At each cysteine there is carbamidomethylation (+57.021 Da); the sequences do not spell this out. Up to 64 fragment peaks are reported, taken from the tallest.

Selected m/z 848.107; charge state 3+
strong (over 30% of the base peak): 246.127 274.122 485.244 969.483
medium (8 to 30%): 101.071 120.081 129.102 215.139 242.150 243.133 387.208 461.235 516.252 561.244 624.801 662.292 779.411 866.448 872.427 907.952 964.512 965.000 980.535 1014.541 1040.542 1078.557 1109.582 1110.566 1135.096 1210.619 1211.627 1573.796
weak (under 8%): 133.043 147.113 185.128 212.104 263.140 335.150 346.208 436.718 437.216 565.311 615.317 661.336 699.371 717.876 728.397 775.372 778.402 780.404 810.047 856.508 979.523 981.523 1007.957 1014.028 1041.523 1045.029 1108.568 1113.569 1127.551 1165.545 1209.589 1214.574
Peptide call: CIIEVLSNALSKSSAPPITPECR (high)
Molecular formula: C108H184N30O36S2 | Share of listed intensity explained: 60% | Backbone bonds with an ion: 13 of 22 | Neutral mass: 2541.299 Da | Order not fixed by the main ion series: C1-I2, S7-K12, S14-A15, P20-E21, C22-R23
Explained peaks: 485.244 = y8++; 969.483 = y8; 246.127 = a2; 274.122 = b2; 872.427 = y7; 1135.096 = y21++; 243.133 = int. IE; 215.139 = int. IT; 561.244 = y4; 1078.557 = y20++; 387.208 = b3; 662.292 = y5; 964.512 = y18++; 516.252 = b4; 907.952 = y17++; 1014.028 = y19++; 1127.551 = y10; 615.317 = b5; 699.371 = b13-H2O++; 133.043 = a1; 437.216 = y7++ 13C; 436.718 = y7++; 1214.574 = y11; 778.402 = b15-H2O++; 728.397 = b6; 185.128 = int. AL; 775.372 = y6; 335.150 = y2

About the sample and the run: The sample is from Homo sapiens. Clinical breast cancer samples from patients without and with lymph node involvement were profiled by quantitative proteomics to compare primary tumors, lymph node metastases and healthy breast tissue. Each sample was spiked with a super-SILAC mix of breast cancer cell lines as an internal standard. A separate validation cohort and single-shot runs were also measured, along with runs of cell lines. Proteolytic enzyme: trypsin. Acquired with HCD fragmentation.